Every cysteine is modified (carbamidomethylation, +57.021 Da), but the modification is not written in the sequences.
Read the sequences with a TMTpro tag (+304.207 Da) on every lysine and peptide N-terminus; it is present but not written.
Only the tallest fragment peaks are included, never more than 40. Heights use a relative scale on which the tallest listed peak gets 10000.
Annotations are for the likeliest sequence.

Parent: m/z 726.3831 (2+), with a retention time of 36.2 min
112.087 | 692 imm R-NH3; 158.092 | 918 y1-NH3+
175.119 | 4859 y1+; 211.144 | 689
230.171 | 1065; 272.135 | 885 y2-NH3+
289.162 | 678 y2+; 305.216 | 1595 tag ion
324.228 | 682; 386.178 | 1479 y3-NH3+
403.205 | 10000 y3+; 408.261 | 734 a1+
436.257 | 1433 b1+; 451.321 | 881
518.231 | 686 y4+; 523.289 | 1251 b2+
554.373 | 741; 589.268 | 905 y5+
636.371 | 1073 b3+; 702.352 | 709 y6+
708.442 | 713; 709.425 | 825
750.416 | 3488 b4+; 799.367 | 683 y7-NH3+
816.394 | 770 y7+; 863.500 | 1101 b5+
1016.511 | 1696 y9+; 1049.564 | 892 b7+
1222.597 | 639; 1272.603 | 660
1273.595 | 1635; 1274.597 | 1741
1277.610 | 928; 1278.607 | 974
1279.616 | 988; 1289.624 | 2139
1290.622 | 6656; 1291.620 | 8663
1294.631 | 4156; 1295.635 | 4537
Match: MSLNIADNNR (99%)
PTMs: only the fixed ones | Monoisotopic mass: 1450.7523 Da | Error: -0.5 ppm | Explained intensity: 48% | Backbone bonds with an ion: 9 of 9 | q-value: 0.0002 | From protein: E3 ubiquitin-protein ligase AMFR (AMFR, Q9UKV5) | Location: 380-389 | Organism: Homo sapiens

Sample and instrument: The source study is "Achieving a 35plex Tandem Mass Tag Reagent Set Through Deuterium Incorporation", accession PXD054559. Sample species: Homo sapiens. The sample: material: cells. The digestion used trypsin. Ion dissociation was performed by HCD.